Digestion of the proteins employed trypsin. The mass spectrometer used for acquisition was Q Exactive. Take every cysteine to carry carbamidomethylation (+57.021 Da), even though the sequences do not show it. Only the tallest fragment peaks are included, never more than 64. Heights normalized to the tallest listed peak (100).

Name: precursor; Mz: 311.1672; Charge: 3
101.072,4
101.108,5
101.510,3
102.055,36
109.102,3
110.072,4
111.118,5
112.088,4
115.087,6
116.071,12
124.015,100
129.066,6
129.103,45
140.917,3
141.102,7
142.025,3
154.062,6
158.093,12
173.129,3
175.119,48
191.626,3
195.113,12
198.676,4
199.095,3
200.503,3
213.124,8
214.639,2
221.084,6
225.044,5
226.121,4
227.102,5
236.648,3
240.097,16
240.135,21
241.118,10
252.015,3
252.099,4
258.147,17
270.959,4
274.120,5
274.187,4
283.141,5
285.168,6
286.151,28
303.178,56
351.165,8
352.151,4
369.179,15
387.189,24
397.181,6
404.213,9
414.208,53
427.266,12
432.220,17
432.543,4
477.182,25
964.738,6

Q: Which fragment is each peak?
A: 175.119 -> y1+ +R, 303.178 -> y2+ +Q, 432.220 -> y3+ +E, 258.147 -> b2+ +KE, 387.189 -> b3+ +E, 158.093 -> y1-NH3+, 285.168 -> y2-H2O+, 286.151 -> y2-NH3+, 414.208 -> y3-H2O+, 240.135 -> b2-H2O+, 241.118 -> b2-NH3+, 369.179 -> b3-H2O+, 101.108 -> a1+, 101.072 -> immonium Q, 102.055 -> immonium E, 112.088 -> immonium R-NH3

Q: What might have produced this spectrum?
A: KEEIEQR
ID confidence: 0.99

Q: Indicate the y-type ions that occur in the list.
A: y1, y2 and y3.

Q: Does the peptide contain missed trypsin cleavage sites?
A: Yes; the enzyme missed 1, after K1.

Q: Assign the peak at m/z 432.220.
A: The identity of the m/z 432.220 peak is y3+: the last 3 residues (EQR), charge 1+.